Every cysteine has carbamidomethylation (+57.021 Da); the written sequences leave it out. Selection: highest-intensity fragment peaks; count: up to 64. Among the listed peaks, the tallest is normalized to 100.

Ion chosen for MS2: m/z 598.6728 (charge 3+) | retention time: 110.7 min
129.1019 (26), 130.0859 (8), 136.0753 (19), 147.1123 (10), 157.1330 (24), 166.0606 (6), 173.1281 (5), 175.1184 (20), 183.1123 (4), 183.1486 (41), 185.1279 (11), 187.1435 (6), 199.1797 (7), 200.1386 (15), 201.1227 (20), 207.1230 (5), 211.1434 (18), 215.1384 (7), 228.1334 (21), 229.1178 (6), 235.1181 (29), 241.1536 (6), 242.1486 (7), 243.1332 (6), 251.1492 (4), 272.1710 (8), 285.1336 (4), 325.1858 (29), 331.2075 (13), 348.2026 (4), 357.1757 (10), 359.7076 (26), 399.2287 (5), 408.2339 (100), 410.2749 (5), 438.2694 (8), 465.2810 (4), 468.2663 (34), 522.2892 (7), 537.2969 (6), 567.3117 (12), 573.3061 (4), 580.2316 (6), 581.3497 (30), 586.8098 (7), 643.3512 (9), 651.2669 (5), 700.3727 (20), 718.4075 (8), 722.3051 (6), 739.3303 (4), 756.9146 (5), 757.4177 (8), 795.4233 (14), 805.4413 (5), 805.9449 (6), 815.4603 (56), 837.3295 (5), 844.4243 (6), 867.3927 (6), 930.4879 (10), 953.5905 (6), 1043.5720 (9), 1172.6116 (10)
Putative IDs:
- LAPLNLEIDPHIHGVR | secure
Modifications: none
Chemical formula: C81H132N24O22
Error: +1.0 ppm
Cleavages seen: 13 of 15
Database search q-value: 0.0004
From protein: Keratin 4 (LOC115583917, A0A671XAX9)
Location: 94-109
Protein's organism: Sparus aurata
Residues whose order the peaks leave open: L1-A2, G14-V15
Assignments:
129.1019 26 none
130.0859 8 none
136.0753 19 none
147.1123 10 none
157.1330 24 a_2
166.0606 6 none
173.1281 5 none
175.1184 20 y_1
183.1123 4 none
183.1486 41 internal-PL-CO
185.1279 11 b_2
187.1435 6 none
199.1797 7 none
200.1386 15 internal-LN-CO
201.1227 20 internal-ID-CO
207.1230 5 internal-PH-CO
211.1434 18 internal-PL
215.1384 7 internal-LE-CO
228.1334 21 internal-LN
229.1178 6 internal-ID
235.1181 29 internal-PH
241.1536 6 none
242.1486 7 none
243.1332 6 internal-LE
251.1492 4 internal-HI
272.1710 8 none
285.1336 4 none
325.1858 29 internal-PLN
331.2075 13 y_3
348.2026 4 internal-PHI
357.1757 10 internal-NLE
359.7076 26 y_6^2+
399.2287 5 none
408.2339 100 y_7^2+
410.2749 5 none
438.2694 8 internal-PLNL
465.2810 4 none
468.2663 34 y_4
522.2892 7 y_9^2+
537.2969 6 y_14^3+
567.3117 12 internal-PLNLE
573.3061 4 none
580.2316 6 none
581.3497 30 y_5
586.8098 7 y_10^2+
643.3512 9 y_11^2+
651.2669 5 none
700.3727 20 y_12^2+
718.4075 8 y_6
722.3051 6 none
739.3303 4 none
756.9146 5 y_13^2+
757.4177 8 y_13^2+ isotope
795.4233 14 none
805.4413 5 y_14^2+
805.9449 6 y_14^2+ isotope
815.4603 56 y_7
837.3295 5 none
844.4243 6 none
867.3927 6 none
930.4879 10 y_8
953.5905 6 none
1043.5720 9 y_9
1172.6116 10 y_10

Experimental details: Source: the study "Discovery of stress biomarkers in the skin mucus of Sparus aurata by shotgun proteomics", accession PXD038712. Species sampled: Sparus aurata. Experimental condition: material: skin mucus; treatment: repeated net-handling. The digesting enzyme was trypsin. What were the spectra measured on? Q Exactive.